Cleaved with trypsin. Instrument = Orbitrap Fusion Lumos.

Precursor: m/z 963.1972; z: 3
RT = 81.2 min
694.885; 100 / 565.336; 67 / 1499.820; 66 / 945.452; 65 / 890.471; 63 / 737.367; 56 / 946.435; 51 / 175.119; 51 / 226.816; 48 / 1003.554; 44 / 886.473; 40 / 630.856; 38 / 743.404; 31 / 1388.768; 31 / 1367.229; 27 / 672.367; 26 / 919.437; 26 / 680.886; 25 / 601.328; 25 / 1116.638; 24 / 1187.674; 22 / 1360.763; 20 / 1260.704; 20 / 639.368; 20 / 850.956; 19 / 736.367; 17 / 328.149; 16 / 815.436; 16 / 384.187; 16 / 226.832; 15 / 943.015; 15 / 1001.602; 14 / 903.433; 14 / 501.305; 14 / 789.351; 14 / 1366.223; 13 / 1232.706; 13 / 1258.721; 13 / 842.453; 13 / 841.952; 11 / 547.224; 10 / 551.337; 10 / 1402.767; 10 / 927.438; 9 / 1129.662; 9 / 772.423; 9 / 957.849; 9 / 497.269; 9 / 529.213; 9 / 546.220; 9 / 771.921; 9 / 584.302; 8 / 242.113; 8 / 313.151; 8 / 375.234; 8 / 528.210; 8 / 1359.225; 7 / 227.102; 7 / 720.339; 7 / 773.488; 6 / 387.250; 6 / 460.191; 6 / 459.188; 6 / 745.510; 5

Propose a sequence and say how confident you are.
[TMTpro]-RQALVEQMQPGSAALIFAAPEVTR
Match confidence: firm

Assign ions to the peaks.
- y1, 175.119
- int PE, 227.102
- int PGS, 242.113
- int PGSA, 313.151
- y3, 375.234
- int PGSAA, 384.187
- b4^2, 387.250
- int PGSAAL, 497.269
- b6^2, 501.305
- b7^2, 565.336
- y5-NH3, 584.302
- y5, 601.328
- b8^2, 630.856
- y6, 672.367
- b9^2, 694.885
- y7, 743.404
- b11^2, 771.921
- b11^2 isotope, 772.423
- b4, 773.488
- b12^2, 815.436
- b13-H2O^2, 841.952
- b13-H2O^2 isotope, 842.453
- b13^2, 850.956
- b14^2, 886.473
- y8, 890.471
- b15^2, 943.015
- b6, 1001.602
- y9, 1003.554
- y10, 1116.638
- b7, 1129.662
- y11, 1187.674
- a8, 1232.706
- y12, 1258.721
- b8, 1260.704
- a9, 1360.763
- b9, 1388.768
- y14, 1402.767
- y15, 1499.820

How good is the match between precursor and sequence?
Compared with the calculated m/z (963.1976), the error amounts to -0.4 ppm.

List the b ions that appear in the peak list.
b4, b6, b7, b8, b9, b11, b12, b13, b14 and b15.

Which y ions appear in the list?
y1, y3, y5, y6, y7, y8, y9, y10, y11, y12, y14 and y15.

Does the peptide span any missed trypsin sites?
The chain stayed uncut after R1, which makes 1.